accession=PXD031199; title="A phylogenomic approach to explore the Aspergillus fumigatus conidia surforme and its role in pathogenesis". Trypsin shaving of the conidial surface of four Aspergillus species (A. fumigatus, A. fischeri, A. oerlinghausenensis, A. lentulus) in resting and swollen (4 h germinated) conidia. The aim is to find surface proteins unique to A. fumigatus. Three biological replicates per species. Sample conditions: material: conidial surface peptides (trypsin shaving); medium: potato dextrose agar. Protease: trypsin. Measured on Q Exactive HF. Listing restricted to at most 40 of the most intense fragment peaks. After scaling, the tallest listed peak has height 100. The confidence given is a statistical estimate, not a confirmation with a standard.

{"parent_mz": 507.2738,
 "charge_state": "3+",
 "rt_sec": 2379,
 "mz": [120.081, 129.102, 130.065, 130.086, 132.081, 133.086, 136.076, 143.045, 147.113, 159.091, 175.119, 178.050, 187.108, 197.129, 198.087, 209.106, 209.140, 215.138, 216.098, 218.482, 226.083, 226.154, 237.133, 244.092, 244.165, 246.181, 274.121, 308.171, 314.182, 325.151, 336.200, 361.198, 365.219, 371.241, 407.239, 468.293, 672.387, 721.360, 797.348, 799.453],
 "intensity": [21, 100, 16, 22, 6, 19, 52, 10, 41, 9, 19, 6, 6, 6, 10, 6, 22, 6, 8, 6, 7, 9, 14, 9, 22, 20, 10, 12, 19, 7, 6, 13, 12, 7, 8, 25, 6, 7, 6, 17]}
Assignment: [Formyl]-NTVVAHAPPHPPVR - speculative, 25%; alternatively NT[Formyl]VVAHAPPHPPVR - speculative, 10%; alternatively other - fair, 65%
These differ only in where the modification sits.
Neutral mass: 1518.800 Da
Interpreted peaks (first sequence):
mz,ion
175.119,y(1)+
371.241,y(3)+
468.293,y(4)+
799.453,y(7)+
143.045,b(1)+
244.092,b(2)+
721.360,b(7)+
226.083,b(2)-H2O+
325.151,b(3)-H2O+
216.098,a(2)+